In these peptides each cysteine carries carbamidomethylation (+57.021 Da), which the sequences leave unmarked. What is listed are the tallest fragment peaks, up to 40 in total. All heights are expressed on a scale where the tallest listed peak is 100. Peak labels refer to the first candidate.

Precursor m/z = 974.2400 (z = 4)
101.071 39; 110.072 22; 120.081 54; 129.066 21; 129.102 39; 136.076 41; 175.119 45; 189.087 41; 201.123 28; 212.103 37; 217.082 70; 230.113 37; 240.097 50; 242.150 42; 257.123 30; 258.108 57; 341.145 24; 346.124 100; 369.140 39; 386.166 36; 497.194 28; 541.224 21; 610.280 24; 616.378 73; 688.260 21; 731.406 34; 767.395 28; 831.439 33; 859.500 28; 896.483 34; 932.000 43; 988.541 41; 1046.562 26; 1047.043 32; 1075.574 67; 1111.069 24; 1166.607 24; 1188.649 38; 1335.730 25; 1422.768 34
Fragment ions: y1 175.119, y5 616.378, y6 731.406, y7 859.500, y8 988.541, y9 1075.574, y10 1188.649, y11 1335.730, y12 1422.768, y15^2 896.483, y16^2 932.000, y18^2 1046.562, y19^2 1111.069, b2 217.082, b3 346.124, y13-NH3^2 767.395, b6-H2O 688.260, a2 189.087, int TV 201.123, int QT-H2O 212.103, int QT 230.113, int QE-H2O 240.097, int QL 242.150, int QQ 257.123, int QE 258.108, int QQE 386.166, imm. Q 101.071, imm. F 120.081
Best match: SEEMQTVQQEQLLQETQALQQSFLSEKDSLLQR selected as M+1
Estimated probability: 90%
Molecular formula: C164H270N46O61S; Calculated monoisotopic mass: 3891.9160 Da; Intensity explained: 77%; Source protein: Plectin (PLEC, Q15149); Location: 2610-2642; Measured neutral mass: 3892.931 Da (M+1 peak); Residues whose order the peaks leave open: S1-E2, M4-Q14, T16-Q17, L19-Q21, S29-Q32

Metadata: The sample material stems from Homo sapiens. The sample: material: primary fibroblasts; treatment: untreated control; extract: nuclear protein fraction; method: LC-MS/MS Q Exactive, data-dependent, label-free. Protease for the digest: trypsin. The spectra were recorded with HCD fragmentation.